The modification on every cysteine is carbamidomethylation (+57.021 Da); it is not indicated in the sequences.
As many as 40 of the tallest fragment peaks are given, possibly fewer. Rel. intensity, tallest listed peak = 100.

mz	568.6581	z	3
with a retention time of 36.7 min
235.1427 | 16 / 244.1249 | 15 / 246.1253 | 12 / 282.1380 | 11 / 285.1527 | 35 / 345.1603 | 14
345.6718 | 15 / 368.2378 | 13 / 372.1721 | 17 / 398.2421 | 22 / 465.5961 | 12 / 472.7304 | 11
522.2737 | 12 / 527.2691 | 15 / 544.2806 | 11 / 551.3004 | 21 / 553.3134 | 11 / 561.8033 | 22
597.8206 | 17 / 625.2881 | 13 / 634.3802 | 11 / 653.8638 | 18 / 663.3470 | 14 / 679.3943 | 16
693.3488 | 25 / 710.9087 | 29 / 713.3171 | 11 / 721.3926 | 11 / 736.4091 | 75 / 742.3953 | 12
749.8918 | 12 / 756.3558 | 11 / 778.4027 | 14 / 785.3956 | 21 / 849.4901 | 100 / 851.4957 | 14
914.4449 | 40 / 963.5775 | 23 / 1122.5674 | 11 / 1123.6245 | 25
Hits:
  VGQLLACLIGTQFRK (confident, 99%)
Modified residues: only the fixed ones
Chemical formula: C76H130N22O20S
Calculated mass: 1702.9552 Da
Bonds covered: 7 of 14
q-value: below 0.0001
Protein match: Myeloperoxidase (Mpo, P11247)
Protein's organism: Mus musculus
Stretches of unproven order: V1-Q3, L5-A6, T11-K15
Assignments: 679.3943: y5 | 736.4091: y6 +G | 849.4901: y7 +I | 561.8033: y9^2 +CL | 653.8638: y11^2 +LA | 285.1527: b3 +VGQ | 398.2421: b4 +L | 742.3953: b7 +LAC | 345.1603: LAC internal

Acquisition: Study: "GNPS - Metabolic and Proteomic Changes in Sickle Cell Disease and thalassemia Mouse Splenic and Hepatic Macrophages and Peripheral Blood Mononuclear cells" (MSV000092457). Source species: Mus musculus. The sample: material: spleen macrophages; health: beta-thalassemia; genotype: Hbbth3/+ (heterozygous beta1/beta2 globin deletion). Proteins were digested with trypsin. These spectra were measured on timsTOF Pro 2.